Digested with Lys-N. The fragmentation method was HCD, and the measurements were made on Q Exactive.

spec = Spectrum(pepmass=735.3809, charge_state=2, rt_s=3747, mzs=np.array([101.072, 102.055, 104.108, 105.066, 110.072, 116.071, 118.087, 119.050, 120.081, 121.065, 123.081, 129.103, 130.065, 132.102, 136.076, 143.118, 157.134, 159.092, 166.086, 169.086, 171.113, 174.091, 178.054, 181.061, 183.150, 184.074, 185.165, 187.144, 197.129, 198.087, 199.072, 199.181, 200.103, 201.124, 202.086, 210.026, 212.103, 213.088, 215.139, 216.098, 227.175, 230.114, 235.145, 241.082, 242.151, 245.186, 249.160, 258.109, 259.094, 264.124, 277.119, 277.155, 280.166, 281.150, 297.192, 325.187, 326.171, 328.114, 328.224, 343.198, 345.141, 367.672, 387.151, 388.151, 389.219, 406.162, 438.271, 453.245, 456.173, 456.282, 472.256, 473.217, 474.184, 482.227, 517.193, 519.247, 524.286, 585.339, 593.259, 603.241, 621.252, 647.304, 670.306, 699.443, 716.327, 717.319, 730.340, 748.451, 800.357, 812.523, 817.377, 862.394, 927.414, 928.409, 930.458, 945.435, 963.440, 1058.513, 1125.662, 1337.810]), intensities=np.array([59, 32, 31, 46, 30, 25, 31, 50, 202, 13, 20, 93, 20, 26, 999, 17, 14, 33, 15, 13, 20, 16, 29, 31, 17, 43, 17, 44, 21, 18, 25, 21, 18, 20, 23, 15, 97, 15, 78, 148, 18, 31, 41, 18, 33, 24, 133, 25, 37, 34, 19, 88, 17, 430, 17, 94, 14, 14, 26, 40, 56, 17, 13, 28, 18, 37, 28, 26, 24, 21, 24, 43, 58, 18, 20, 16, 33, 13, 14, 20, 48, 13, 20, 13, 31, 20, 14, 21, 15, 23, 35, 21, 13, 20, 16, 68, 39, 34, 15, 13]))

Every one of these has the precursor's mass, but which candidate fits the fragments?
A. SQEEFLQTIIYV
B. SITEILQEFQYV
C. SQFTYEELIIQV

A = SQEEFLQTIIYV. Ion types: b and y; matched: 8 for A, 3 for B and 2 for C.

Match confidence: near certain, 99%
Peak assignments:
- Q immonium, 101.072
- E immonium, 102.055
- y1, 118.087
- F immonium, 120.081
- Y immonium, 136.076
- int. TI-CO, 187.144
- int. TI-H2O, 197.129
- b2-H2O, 198.087
- b2-NH3, 199.072
- int. II-CO, 199.181
- int. QT-H2O, 212.103
- int. TI, 215.139
- b2, 216.098
- int. II, 227.175
- int. QT, 230.114
- int. EE-H2O, 241.082
- int. LQ, 242.151
- int. IY-CO, 249.160
- int. QE, 258.109
- int. EE, 259.094
- int. EF, 277.119
- int. IY, 277.155
- y2, 281.150
- int. LQT-H2O, 325.187
- b3-NH3, 328.114
- int. TII, 328.224
- int. LQT, 343.198
- b3, 345.141
- int. QEE, 387.151
- int. EEF-H2O, 388.151
- int. FLQ, 389.219
- int. EEF, 406.162
- b4-H2O, 456.173
- int. LQTI, 456.282
- b4, 474.184
- int. EEFL, 519.247
- a5, 593.259
- b5-H2O, 603.241
- b5, 621.252
- b6-H2O, 716.327
- b7, 862.394
- b8-H2O, 945.435
- b8, 963.440
- b9-H2O, 1058.513